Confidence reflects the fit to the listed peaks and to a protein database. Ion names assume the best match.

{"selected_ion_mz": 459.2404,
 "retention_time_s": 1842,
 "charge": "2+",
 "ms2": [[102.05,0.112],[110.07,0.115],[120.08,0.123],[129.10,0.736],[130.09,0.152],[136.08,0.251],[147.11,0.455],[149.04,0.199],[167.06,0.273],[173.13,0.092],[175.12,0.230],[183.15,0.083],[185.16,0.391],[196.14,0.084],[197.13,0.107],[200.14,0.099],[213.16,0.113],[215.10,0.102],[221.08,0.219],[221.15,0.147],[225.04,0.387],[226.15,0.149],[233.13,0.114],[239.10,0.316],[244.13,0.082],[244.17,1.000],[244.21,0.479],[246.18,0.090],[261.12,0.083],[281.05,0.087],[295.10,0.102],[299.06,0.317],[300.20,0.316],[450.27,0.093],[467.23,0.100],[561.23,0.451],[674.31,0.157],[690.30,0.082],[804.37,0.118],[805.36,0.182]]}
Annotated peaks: y1 147.11; y2 244.17; y7 804.37; b6 674.31; y1-H2O 129.10; y1-NH3 130.09; y2-H2O 226.15; y6-NH3 690.30; a2 183.15; int(PYNAD) 561.23; imm(Y) 136.08
Sequence: IPYNADPK
ID confidence: 0.90
Other candidates: none
Elemental formula: C42H64N10O13
Monoisotopic mass: 916.4654 Da
Mass error: +0.9 ppm
Intensity explained: 41%
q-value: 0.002
Protein: Sulfate adenylyltransferase (AS, O76156)
Residues: 323-330
Protein's organism: Entamoeba histolytica
Residues the ladder does not order: P2-D6

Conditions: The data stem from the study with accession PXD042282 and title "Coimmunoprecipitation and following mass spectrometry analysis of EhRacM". The sample analysed here came from Entamoeba histolytica HM-1:IMSS. Experimental condition: strain: HM-1:IMSS; material: trophozoites; genotype: HA-EhRacM overexpression; treatment: DSP crosslinking; medium: BIS medium; extract: anti-HA co-immunoprecipitation eluate. Digestion enzyme: trypsin. Acquisition was done on Orbitrap Fusion Lumos.